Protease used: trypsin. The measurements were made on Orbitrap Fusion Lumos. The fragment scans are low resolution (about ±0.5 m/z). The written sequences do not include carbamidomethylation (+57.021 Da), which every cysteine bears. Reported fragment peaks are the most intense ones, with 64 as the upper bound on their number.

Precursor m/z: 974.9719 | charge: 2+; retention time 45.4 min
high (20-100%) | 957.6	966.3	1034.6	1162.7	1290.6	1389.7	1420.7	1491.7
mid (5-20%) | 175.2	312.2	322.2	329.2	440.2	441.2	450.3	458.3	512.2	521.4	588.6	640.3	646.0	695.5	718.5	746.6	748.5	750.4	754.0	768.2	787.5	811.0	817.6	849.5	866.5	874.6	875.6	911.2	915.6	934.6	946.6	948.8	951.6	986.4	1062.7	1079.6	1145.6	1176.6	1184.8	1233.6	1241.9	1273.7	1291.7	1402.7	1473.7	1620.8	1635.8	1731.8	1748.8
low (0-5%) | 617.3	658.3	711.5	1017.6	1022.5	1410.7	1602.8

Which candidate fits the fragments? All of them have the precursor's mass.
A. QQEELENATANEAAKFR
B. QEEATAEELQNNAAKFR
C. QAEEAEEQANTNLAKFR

C
Matched b and y ions stand at 5 for A, 10 for B and 23 for C.

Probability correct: 99%
Peak annotations:
y1+	175.2
b3-NH3+	312.2
y2+	322.2
b3+	329.2
b4-H2O+	440.2
b4-NH3+	441.2
y3+	450.3
b4+	458.3
b5-NH3+	512.2
y4+	521.4
y5-NH3+	617.3
b6-H2O+	640.3
b6+	658.3
y13++	746.6
y6+	748.5
b7+	787.5
y14++	811.0
y7+	849.5
y15-H2O++	866.5
y16++	911.2
b8+	915.6
y8-NH3+	946.6
p-H2O++	966.3
b9+	986.4
y9-NH3+	1017.6
y9+	1034.6
y10-NH3+	1145.6
y10+	1162.7
y11-H2O+	1273.7
y11+	1291.7
y12-H2O+	1402.7
b13-H2O+	1410.7
y12+	1420.7
y13-H2O+	1473.7
y13+	1491.7
y14-H2O+	1602.8
y14+	1620.8
y15-H2O+	1731.8